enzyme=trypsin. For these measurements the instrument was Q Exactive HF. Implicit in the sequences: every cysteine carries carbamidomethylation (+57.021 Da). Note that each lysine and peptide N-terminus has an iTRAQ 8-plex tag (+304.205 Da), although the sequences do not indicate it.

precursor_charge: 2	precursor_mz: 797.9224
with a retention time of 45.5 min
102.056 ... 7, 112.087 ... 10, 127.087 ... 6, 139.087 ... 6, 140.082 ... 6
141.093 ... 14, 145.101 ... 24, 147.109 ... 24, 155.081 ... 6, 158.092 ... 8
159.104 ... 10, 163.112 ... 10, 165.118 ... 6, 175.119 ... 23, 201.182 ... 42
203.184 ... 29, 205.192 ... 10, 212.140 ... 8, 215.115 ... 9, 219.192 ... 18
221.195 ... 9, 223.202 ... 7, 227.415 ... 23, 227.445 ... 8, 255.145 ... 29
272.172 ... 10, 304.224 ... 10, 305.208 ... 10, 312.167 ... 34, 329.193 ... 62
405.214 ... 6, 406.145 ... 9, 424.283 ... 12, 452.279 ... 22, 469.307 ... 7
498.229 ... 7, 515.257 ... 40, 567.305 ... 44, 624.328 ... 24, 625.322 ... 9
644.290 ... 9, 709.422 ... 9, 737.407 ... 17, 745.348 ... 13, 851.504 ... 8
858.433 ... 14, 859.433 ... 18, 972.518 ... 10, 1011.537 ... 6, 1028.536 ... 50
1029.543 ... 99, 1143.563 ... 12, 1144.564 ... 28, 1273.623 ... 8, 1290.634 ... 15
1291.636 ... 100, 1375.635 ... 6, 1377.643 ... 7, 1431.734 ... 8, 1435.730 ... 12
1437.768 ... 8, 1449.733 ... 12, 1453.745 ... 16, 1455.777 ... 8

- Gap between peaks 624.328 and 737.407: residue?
  The distance between the peaks is 113.079, which fits the residue mass of leucine or isoleucine (L/I), 113.084.

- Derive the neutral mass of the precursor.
  Mass (neutral) 1593.830 Da, computed as (m/z − 1.00728) × 2.

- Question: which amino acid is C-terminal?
  Arginine (R)

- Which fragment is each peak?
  [(175.119, "y1 +R"), (272.172, "y2 +P"), (329.193, "y3 +G"), (515.257, "y5 +GE"), (644.290, "y6 +E"), (745.348, "y7 +T"), (858.433, "y8 +L"), (1028.536, "y10 +GI"), (1143.563, "y11 +D"), (452.279, "b1 +F"), (567.305, "b2 +D"), (624.328, "b3 +G"), (737.407, "b4 +I"), (158.092, "y1-NH3"), (255.145, "y2-NH3"), (312.167, "y3-NH3"), (498.229, "y5-NH3"), (424.283, "a1"), (709.422, "a4"), (102.056, "imm(E)"), (112.087, "imm(R-NH3)")]

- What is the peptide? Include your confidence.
  FDGILTEGEGPR
Confidence: 99%

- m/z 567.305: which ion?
  The ion b2 accounts for m/z 567.305: the first 2 residues (FD), charge 1+.

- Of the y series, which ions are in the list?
  y1, y2, y3, y5, y6, y7, y8, y10 and y11.

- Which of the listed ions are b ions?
  b1, b2, b3 and b4.

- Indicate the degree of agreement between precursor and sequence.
  Theoretical m/z 797.9225; mass error -0.2 ppm.